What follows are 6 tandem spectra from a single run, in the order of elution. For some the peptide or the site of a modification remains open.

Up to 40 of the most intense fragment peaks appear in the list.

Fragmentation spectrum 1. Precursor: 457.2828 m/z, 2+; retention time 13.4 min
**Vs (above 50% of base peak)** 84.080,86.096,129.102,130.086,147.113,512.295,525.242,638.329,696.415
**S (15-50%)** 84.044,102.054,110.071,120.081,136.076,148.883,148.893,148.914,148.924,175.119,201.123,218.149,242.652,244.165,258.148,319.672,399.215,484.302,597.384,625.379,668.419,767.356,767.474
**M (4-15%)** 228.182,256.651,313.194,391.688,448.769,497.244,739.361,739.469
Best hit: RQNIIAAK - 80%
Peak assignments: 147.113 (y1), 218.149 (y2), 399.215 (b3), 512.295 (b4), 256.651 (b4++), 625.379 (b5), 313.194 (b5++), 696.415 (b6), 129.102 (y1-H2O), 130.086 (y1-NH3), 201.123 (y2-NH3), 484.302 (a4), 597.384 (a5), 668.419 (a6), 448.769 (parent-NH3++), 84.044 (imm(Q-NH3)), 84.080 (imm(K-NH3)), 86.096 (imm(L/I))

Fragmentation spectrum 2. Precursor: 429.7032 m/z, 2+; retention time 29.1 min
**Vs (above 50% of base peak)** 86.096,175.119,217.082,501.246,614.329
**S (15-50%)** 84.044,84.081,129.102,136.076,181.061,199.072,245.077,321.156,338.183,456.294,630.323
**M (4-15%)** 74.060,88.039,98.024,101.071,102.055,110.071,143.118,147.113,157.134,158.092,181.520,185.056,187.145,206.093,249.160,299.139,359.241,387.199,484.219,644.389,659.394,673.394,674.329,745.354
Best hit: unidentified

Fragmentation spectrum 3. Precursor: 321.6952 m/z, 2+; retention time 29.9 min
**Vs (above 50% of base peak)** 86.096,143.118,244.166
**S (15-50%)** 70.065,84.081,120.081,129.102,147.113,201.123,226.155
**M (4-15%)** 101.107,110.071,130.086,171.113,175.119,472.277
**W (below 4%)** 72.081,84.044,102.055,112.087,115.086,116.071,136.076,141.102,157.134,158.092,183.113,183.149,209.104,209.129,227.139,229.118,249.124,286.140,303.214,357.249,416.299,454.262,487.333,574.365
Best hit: no peptide assigned

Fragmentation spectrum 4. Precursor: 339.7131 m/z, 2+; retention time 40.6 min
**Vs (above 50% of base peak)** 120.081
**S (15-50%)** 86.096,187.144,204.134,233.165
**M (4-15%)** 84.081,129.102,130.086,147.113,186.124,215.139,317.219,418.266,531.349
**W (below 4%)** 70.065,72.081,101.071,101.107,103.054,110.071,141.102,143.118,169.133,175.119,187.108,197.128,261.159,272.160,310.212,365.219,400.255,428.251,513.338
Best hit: no confident match

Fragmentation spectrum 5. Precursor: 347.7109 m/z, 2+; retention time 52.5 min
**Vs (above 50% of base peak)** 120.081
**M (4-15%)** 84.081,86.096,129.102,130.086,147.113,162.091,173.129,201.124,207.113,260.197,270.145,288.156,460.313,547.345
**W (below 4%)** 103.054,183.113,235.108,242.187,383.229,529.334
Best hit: no reliable match

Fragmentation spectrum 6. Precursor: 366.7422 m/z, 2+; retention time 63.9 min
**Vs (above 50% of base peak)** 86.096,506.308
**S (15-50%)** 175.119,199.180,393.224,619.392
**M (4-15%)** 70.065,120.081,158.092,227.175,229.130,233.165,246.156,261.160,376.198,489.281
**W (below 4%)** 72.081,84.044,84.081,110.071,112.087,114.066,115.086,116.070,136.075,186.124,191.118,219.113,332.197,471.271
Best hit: unidentified

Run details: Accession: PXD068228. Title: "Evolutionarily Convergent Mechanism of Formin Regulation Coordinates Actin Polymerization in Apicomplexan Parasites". Sample from Toxoplasma gondii ME49. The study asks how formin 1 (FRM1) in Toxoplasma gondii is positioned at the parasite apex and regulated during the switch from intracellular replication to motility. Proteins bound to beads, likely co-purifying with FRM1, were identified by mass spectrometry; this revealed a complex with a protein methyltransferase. The sample: strain: ME49; extract: in-gel tryptic digest. The protease used was trypsin. Spectra were acquired on Orbitrap Eclipse.